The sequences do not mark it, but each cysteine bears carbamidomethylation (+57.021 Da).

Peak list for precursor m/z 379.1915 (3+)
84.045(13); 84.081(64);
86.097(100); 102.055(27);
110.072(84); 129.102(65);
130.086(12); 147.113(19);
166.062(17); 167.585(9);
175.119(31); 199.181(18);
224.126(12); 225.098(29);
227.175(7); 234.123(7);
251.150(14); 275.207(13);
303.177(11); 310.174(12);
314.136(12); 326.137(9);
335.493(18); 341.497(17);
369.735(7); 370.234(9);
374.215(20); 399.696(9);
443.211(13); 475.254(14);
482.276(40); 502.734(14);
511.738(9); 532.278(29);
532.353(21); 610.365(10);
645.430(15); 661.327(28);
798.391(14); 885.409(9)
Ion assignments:
y1+	175.12
y2+	303.18
y3+	374.22
y4+	475.25
y5+	532.28
y6+	661.33
y7+	798.39
y7++	399.70
y8+	885.41
y8++	443.21
y9++	511.74
y9+++	341.50
b2+	251.15
y9-H2O++	502.73
internal HS	225.10
imm(E-H2O)	84.05
imm(L/I)	86.10
imm(E)	102.06
imm(H)	110.07
Candidate sequences:
- IHSHEGTAQR, 0.99
Modifications: none | Elemental formula: C46H74N18O16 | Precursor error: -0.3 ppm | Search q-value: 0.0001 | Protein match: Envoplakin (EVPL, Q92817) | Location: 566-575 | Residues the ladder does not order: none

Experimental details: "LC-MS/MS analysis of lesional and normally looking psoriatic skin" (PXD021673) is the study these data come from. Sample from Homo sapiens. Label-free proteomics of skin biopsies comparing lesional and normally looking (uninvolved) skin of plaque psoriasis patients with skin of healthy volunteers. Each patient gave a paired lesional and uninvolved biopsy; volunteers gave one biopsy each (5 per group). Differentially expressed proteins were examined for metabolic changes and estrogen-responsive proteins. Recorded for this sample: material: healthy skin; clinical group: healthy volunteer. Proteolytic enzyme: trypsin. Acquired on Q Exactive with HCD.